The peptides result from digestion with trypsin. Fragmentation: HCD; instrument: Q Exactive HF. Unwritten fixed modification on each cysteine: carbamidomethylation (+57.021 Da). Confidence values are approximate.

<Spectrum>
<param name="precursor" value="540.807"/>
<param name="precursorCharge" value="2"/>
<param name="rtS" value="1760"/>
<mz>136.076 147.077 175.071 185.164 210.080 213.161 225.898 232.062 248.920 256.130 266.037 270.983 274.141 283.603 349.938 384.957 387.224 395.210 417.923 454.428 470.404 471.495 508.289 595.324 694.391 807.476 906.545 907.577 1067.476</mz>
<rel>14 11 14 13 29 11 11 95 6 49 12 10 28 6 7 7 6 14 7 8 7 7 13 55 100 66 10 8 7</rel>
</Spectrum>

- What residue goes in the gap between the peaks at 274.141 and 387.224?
  The residue mass of leucine or isoleucine (L/I) is 113.084, which matches the gap of 113.083.

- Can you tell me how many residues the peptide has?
  10 residues in total.

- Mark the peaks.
  395.210 [y3 +GYR], 508.289 [y4 +L], 595.324 [y5 +S], 694.391 [y6 +V], 807.476 [y7 +I], 906.545 [y8 +V], 175.071 [b2 +SS], 274.141 [b3 +V], 387.224 [b4 +I], 256.130 [b3-H2O], 147.077 [a2], 185.164 [int(VI-CO)], 213.161 [int(VI)], 136.076 [imm Y]

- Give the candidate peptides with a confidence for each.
    SSVIVSLGYR | confident

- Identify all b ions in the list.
  b2, b3 and b4.

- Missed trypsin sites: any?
  Missed cleavages: none.

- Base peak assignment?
  The peak at m/z 694.391 is y6: the last 6 residues (VSLGYR), charge 1+.

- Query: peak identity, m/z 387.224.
  m/z 387.224 is identified as b4, representing the first 4 residues (SSVI), charge 1+.